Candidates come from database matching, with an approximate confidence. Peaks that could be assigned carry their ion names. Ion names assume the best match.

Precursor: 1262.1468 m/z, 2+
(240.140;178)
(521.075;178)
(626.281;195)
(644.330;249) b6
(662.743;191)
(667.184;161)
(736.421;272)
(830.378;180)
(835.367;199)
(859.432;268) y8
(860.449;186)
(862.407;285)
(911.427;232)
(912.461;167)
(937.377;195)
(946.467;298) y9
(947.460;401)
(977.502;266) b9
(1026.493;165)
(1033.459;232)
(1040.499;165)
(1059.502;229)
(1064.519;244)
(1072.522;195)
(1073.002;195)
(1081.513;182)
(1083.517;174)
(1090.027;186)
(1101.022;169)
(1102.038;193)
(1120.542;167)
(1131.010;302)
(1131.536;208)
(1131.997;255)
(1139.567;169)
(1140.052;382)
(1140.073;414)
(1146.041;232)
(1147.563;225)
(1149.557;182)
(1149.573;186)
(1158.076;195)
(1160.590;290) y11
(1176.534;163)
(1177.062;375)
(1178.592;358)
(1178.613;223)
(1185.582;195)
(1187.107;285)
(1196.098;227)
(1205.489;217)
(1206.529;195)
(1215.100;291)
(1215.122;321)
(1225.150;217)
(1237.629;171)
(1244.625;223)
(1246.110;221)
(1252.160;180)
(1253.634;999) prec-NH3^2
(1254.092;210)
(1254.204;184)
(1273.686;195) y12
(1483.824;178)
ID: [Carbamidomethyl]-GESTVLSFVSWLTLSGPEQSSVR
ID confidence: 0.35
Precursor neutral mass: 2522.279 Da

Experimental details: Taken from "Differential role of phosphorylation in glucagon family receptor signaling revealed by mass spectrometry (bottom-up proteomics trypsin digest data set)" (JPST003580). The sample is from Homo sapiens. FreeStyle 293-F lysates; anti-FLAG (or streptavidin) enrichment on AssayMap Bravo; reduction, alkylation, trypsin/Lys-C digest; nanoElute C18 80 min gradient on timsTOF Pro, DDA-PASEF and DIA-PASEF; Mascot search and Skyline quantification. Protease for the digest: trypsin.